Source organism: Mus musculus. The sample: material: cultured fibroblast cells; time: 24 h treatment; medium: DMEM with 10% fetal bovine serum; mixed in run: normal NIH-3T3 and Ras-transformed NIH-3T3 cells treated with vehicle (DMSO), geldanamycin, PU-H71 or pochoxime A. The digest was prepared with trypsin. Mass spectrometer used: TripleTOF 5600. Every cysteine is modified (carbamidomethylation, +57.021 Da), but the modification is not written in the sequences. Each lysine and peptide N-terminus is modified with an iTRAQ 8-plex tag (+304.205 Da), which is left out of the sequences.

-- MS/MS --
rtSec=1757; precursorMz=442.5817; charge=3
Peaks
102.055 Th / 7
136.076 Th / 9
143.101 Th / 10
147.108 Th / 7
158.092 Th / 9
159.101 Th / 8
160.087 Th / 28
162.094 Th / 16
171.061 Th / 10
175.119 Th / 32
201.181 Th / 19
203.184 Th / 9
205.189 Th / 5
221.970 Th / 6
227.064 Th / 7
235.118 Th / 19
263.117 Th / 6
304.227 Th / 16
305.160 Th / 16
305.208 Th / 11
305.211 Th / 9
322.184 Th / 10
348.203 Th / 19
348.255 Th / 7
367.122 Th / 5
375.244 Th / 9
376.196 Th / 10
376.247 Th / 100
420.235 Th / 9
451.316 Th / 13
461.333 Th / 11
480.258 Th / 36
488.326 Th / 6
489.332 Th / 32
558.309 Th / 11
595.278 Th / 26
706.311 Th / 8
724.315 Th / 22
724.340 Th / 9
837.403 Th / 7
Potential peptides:
#1 ALLEDGTFR (confidence 0.99)
Chemical formula: C52[13C]7H96N15[15N]O18 | Monoisotopic mass: 1324.7294 Da | Precursor error: -4.6 ppm | Explained intensity: 55% | Cleavages seen: 7 of 8 | Protein match: NmrA-like family domain-containing protein 1 (Nmral1, Q8K2T1) | Position in protein: 23-31 | Taxon: Mus musculus | Measured neutral mass: 1324.723 Da | Order taken from the database: G6-T7
Annotation:
  175.119 y1
  322.184 y2
  480.258 y4
  595.278 y5
  724.315 y6
  837.403 y7
  376.247 b1
  489.332 b2
  158.092 y1-NH3
  305.160 y2-NH3
  706.311 y6-H2O
  348.255 a1
  461.333 a2
  102.055 imm. E
  305.211 intact tag